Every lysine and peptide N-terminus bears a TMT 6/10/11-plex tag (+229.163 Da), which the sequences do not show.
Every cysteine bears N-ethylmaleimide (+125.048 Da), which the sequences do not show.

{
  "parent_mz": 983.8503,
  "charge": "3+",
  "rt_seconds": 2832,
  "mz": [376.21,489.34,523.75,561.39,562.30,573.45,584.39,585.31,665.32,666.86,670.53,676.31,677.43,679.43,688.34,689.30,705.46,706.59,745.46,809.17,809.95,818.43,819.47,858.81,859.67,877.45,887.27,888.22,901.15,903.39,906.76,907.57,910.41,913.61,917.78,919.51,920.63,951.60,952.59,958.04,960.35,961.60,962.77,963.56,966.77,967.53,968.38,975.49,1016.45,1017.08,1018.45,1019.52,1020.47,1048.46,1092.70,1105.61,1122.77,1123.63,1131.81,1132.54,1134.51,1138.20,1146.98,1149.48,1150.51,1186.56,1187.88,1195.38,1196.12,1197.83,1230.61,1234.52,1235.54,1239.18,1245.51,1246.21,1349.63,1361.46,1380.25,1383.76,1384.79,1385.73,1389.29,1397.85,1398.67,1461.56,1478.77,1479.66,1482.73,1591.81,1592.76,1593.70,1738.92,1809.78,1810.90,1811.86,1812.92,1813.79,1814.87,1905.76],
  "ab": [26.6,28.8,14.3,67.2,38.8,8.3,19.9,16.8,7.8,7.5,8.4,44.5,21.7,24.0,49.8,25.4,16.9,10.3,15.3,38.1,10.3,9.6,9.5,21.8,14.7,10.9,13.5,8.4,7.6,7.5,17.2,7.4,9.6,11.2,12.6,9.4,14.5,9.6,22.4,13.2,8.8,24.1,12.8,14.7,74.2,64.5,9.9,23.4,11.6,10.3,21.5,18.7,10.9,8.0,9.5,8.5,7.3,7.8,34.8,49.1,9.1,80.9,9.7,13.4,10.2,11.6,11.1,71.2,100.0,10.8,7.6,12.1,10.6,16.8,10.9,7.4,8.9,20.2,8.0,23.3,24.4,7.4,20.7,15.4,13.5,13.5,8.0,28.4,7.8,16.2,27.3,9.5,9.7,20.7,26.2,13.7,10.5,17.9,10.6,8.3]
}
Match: TEIDKPSQMQVTDVQDN(deam)SISVR (very strong, 98%)
Mods: deamidation on N17 | Monoisotopic mass: 2948.5167 Da | Precursor error: +4.2 ppm | Explained intensity: 32% | Protein match: Fibronectin (Fn1, P11276) | Position in protein: 1630-1651 | Organism: Mus musculus | Precursor neutral mass: 2948.529 Da
Peaks accounted for: {"561.39": "y5+", "676.31": "y6+", "919.51": "y8+", "1018.45": "y9+", "1234.52": "y11+", "1461.56": "y13+", "1592.76": "y14+", "1131.81": "y18++", "1245.51": "y20++", "573.45": "b3+", "688.34": "b4+", "679.43": "b8++", "809.17": "b10++", "858.81": "b11++", "966.77": "b13++", "1016.45": "b14++", "1195.38": "b17++", "1122.77": "y18-H2O++", "677.43": "y6+ isotope", "689.30": "b4+ isotope", "1235.54": "y11+ isotope", "1593.70": "y14+ isotope"}

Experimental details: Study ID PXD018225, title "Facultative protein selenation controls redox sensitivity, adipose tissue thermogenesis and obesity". The sample was sourced from Mus musculus. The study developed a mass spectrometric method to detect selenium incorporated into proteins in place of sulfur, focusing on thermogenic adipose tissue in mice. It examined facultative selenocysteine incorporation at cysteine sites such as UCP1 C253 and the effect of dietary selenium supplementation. Proteins were digested with trypsin. These are CID spectra acquired on LTQ Orbitrap Velos. The fragment scans are low resolution (about ±0.5 m/z).